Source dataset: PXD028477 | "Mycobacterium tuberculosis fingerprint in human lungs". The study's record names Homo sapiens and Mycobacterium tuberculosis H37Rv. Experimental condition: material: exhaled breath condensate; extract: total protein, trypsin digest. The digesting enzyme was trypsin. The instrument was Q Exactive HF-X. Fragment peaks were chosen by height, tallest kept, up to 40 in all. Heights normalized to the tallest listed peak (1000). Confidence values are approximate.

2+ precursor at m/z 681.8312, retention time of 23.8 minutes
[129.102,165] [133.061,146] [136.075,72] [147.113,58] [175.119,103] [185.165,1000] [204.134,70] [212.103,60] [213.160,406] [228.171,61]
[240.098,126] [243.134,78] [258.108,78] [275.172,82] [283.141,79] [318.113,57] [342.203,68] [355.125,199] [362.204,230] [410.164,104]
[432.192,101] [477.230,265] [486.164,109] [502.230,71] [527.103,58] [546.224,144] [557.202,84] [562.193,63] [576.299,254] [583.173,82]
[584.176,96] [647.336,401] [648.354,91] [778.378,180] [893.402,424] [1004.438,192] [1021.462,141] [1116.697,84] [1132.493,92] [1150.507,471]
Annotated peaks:
y1+: 147.11
y2+: 204.13
y3+: 275.17
y4+: 362.20
y5+: 477.23
y6+: 576.30
y7+: 647.34
y8+: 778.38
y9+: 893.40
y10+: 1021.46
y11+: 1150.51
b2+: 213.16
b3+: 342.20
y1-H2O+: 129.10
y10-NH3+: 1004.44
y10-H2O++: 502.23
y11-H2O+: 1132.49
a2+: 185.17
int EQ-H2O: 240.10
int IE: 243.13
int EQ: 258.11
int DMA: 318.11
Peptide call: VIEQDMAVDSAGK (very high)
Modified residues: none
Chemical formula: C56H95N15O22S
Theoretical neutral mass: 1361.6497 Da
Precursor mass error: -1.3 ppm
Bond coverage: 11 of 12
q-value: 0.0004
Taxon: Mycobacterium tuberculosis
Order not shown by the fragments: V1-I2